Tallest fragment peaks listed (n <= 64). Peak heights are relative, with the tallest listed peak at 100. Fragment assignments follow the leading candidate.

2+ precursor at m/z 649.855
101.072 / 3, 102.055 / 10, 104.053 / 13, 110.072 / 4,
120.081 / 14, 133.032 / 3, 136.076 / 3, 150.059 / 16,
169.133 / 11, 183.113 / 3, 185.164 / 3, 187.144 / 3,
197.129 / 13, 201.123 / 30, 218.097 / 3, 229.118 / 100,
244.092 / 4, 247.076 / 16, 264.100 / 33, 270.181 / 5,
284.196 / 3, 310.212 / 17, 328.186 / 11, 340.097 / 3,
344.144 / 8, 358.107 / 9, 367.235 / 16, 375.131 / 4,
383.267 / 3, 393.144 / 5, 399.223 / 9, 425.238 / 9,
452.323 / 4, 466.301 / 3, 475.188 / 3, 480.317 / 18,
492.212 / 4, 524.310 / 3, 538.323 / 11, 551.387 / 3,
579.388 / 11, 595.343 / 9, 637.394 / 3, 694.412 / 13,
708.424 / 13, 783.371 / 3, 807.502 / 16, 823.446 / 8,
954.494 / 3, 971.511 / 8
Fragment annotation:
y1 +M 150.06
y2 +N 264.10
y3 +E 393.14
y4 +V 492.21
y9 971.51
b2 +VE 229.12
b3 +V 328.19
b4 +P 425.24
b5 +V 524.31
b6 +L 637.39
b7 +G 694.41
b8 +I 807.50
y2-NH3 247.08
y3-H2O 375.13
y4-NH3 475.19
y9-NH3 954.49
a2 201.12
internal VP-CO 169.13
internal VP 197.13
internal EN 244.09
internal VLG 270.18
internal LGI 284.20
internal PVL 310.21
internal PVLG 367.24
internal VLGI 383.27
internal GIVE 399.22
internal PVLGI 480.32
internal PVLGIV 579.39
E immonium 102.06
M immonium 104.05
Sequence: VEVPVLGIVENM
Estimated confidence: 99%
Modifications: none
Formula: C58H99N13O18S
Calculated mass: 1297.6952 Da
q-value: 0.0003
Specificity: one end was not made by the enzyme

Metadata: For digestion, trypsin was used. Instrument for these spectra: Q Exactive.